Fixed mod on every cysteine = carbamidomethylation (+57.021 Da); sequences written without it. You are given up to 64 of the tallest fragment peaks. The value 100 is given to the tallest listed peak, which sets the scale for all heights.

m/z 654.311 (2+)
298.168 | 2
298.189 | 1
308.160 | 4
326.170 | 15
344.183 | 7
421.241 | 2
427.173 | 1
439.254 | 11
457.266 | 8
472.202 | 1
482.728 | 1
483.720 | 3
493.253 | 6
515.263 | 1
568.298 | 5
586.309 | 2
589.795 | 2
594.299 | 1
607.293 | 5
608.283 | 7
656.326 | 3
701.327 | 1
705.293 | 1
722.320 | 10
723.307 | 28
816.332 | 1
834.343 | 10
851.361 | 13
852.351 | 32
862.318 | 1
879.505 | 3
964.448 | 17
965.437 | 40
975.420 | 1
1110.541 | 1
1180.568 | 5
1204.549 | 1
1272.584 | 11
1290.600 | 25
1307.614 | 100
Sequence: EK(+86.04)IEDNGNFR - very likely
Calculated mass: 1306.6153 Da
Backbone bonds with an ion: 6 of 9
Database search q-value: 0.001
Neutral mass: 1306.607 Da
Stretches of unproven order: G7-R10
Ions assigned:
326.170,b2-H2O+
344.183,b2+
439.254,b3-H2O+
457.266,b3+
472.202,internal-IEDN
482.728,y8++
493.253,y4+
568.298,b4-H2O+
586.309,b4+
589.795,y9++
607.293,y5+
701.327,b5+
705.293,y6-NH3+
722.320,y6+
834.343,y7-NH3+
851.361,y7+
964.448,y8+
1307.614,precursor+

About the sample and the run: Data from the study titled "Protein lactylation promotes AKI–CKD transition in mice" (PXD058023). The specimen is from Mus musculus. Sample details: material: kidney. Digested with trypsin. What were the spectra measured on? timsTOF Pro. Fragment peaks have been charge-reduced to 1+ wherever their charge could be determined.